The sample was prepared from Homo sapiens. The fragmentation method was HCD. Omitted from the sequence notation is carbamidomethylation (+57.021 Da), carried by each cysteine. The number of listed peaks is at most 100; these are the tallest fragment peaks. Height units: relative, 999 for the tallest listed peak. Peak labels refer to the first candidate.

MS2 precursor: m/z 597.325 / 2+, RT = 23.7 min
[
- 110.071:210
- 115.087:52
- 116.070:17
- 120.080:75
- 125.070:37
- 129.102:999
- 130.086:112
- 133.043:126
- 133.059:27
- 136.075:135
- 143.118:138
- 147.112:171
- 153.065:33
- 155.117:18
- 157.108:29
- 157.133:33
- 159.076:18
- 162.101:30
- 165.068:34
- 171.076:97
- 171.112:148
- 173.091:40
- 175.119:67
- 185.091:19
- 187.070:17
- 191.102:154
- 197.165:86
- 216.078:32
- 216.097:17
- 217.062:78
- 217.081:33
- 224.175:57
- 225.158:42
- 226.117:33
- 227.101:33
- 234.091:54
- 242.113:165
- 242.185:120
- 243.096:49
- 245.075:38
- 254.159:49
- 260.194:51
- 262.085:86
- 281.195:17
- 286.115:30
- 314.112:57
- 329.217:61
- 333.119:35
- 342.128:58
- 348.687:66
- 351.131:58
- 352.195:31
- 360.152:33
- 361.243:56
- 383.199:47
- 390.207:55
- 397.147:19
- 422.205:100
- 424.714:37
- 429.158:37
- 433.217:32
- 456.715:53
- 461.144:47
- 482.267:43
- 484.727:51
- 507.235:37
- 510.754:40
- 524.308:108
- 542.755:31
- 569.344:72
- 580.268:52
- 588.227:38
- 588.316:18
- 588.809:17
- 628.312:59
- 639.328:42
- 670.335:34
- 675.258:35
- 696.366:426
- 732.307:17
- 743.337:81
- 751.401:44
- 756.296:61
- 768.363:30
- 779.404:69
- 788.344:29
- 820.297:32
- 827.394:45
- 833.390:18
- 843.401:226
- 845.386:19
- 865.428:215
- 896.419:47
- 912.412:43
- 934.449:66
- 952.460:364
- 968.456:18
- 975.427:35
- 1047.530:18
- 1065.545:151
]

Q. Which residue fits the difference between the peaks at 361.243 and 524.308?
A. A gap of 163.065 fits tyrosine (Y), residue mass 163.063.

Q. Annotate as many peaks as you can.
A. y1 +K = 147.112, y2 +L = 260.194, y3 +T = 361.243, y4 +Y = 524.308, y5 +D = 639.328, y7 +PE = 865.428, y7(2+) = 433.217, y8 +S = 952.460, y9 +L = 1065.545, b2 +KL = 242.185, b3 +S = 329.217, b6 +PED = 670.335, b8 +YT = 934.449, b9 +L = 1047.530, y1-18 = 129.102, y1-17 = 130.086, b2-18 = 224.175, b2-17 = 225.158, p-18(2+) = 588.316, p-17(2+) = 588.809, int. PED = 342.128, int. SPED = 429.158, Y immonium = 136.075

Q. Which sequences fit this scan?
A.
  KLSPEDYTLK (firm)

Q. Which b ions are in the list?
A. b2, b3, b6, b8 and b9.

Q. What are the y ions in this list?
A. y1, y2, y3, y4, y5, y7, y8 and y9.